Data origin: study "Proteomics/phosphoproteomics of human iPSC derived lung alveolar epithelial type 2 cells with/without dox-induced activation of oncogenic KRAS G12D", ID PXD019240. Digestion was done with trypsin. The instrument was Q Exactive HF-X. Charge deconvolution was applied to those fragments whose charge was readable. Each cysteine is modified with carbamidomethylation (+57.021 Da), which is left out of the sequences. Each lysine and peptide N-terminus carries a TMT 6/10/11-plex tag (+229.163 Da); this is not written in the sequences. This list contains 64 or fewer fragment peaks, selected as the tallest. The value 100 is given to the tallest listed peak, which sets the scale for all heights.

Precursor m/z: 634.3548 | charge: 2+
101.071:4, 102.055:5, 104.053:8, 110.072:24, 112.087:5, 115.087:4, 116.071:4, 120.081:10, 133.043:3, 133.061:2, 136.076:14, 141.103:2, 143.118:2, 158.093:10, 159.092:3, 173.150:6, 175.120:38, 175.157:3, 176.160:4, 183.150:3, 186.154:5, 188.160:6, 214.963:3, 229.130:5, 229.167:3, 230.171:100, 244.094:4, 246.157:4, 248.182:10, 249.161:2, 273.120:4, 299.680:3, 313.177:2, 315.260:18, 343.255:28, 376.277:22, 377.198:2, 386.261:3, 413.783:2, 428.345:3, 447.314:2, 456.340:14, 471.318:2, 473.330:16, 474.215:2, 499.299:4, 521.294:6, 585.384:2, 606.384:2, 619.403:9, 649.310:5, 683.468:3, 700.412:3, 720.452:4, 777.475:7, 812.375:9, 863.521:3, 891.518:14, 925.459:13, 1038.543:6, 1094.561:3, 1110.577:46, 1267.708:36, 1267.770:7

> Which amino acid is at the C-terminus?
Arginine (R)

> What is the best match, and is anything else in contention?
LIYTGNMAR [0.99]

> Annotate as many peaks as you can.
y(1) at 175.120, y(2) at 246.157, y(3) at 377.198, y(6) at 649.310, y(7) at 812.375, y(8) at 925.459, b(1) at 343.255, b(2) at 456.340, b(3) at 619.403, b(4) at 720.452, b(5) at 777.475, b(6) at 891.518, y(1)-NH3 at 158.093, y(2)-NH3 at 229.130, y(4)-NH3 at 474.215, a(1) at 315.260, a(2) at 428.345, a(6) at 863.521, precursor at 1267.708, int TGN at 273.120, immonium M at 104.053, immonium R-NH3 at 112.087, immonium Y at 136.076, intact tag at 230.171

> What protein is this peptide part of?
Transmembrane protein 70, mitochondrial (TMEM70, Q9BUB7), residues 94 to 102.

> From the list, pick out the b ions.
b1, b2, b3, b4, b5 and b6.

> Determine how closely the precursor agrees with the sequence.
m/z calculated: 634.3551. Resulting error: -0.5 ppm.

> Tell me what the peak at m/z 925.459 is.
The ion observed at m/z 925.459 is y(8). It represents the last 8 residues (IYTGNMAR), charge 1+.